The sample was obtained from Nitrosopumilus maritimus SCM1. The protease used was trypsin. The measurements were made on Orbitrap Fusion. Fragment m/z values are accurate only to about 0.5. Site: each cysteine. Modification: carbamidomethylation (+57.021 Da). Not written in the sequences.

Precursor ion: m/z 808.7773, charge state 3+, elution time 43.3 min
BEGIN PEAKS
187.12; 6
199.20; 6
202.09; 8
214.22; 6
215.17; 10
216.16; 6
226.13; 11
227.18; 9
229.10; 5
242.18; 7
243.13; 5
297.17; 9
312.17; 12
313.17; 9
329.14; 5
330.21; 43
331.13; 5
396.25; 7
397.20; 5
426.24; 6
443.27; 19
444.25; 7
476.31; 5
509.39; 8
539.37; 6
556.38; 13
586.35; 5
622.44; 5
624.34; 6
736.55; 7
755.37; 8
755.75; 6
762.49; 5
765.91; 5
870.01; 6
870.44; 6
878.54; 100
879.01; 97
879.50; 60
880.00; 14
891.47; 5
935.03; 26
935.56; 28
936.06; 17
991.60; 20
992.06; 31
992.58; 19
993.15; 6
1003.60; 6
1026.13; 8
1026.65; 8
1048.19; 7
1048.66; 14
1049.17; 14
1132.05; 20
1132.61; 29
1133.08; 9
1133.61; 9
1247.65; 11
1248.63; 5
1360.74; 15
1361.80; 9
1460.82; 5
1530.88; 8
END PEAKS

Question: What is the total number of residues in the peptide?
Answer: The peptide has 22 residues.

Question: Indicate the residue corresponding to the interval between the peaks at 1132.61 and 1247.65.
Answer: The peaks are 115.04 apart, matching aspartate (D) with residue mass 115.03.

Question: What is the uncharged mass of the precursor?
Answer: First m/z − 1.00728, then × 3: 2423.310 Da.

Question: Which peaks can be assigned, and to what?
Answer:
y4: 476.31
y7 +SQA: 762.49
y9 +LQ: 1003.60
y10 +E: 1132.61
y11 +D: 1247.65
y11 2+: 624.34
y12 +L: 1360.74
y14 +AV: 1530.88
y14 2+: 765.91
y16 2+ +PQ: 878.54
y17 2+ +I: 935.03
y18 2+ +I: 991.60
y19 2+ +I: 1048.19
b2 +NS: 202.09
b3 +Q: 330.21
b4 +I: 443.27
b5 +I: 556.38
b3-H2O: 312.17
b4-NH3: 426.24
b5-NH3: 539.37
b4 iso1: 444.25
y11 iso1: 1248.63
y12 iso1: 1361.80

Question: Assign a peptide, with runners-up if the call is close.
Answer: NSQIIIPQAVLDELQSQASNKK, firm, 99%

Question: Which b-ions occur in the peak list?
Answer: b2, b3, b4 and b5.